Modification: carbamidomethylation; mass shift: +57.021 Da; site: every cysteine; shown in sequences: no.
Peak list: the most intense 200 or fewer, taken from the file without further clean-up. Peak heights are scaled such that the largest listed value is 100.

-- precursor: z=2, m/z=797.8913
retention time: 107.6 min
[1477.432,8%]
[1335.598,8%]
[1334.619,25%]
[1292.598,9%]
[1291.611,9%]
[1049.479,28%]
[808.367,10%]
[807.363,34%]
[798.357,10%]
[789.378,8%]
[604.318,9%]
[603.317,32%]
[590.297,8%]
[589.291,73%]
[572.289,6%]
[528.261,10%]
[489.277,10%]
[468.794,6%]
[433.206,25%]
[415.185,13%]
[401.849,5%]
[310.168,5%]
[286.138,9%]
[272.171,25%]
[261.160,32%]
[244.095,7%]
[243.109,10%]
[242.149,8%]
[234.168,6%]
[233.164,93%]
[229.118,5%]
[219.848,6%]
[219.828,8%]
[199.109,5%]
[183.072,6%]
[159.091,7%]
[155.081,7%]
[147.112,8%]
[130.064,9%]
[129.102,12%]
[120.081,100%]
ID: FLGDIEIW(diox)NQAEK, 0.90
Formula: C72H107N17O24; Calculated monoisotopic mass: 1593.7675 Da; Error: +0.4 ppm; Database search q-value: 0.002; Protein: Threonine--tRNA ligase 1, cytoplasmic (Tars1, Q9D0R2); Position in protein: 504-516; Taxon: Mus musculus; Precursor neutral mass: 1593.768 Da; Stretches of unproven order: F1-L2, G3-D4, E6-I7, N9-E12
Assigned peaks:
  120.081 imm F
  129.102 y1-H2O
  147.112 y1
  159.091 imm W
  229.118 int. DI
  233.164 a2
  234.168 a2 13C
  243.109 int. NQ
  261.160 b2
  286.138 int. LGD
  433.206 b4
  589.291 y5
  590.297 y5 13C
  789.378 precursor-NH3(2+)
  807.363 y6
  808.367 y6 13C
  1049.479 y8
  1334.619 y11

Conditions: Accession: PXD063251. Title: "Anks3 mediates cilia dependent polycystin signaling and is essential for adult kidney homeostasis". The sample was prepared from Mus musculus. Protease used: trypsin. For these measurements the instrument was Q Exactive Plus.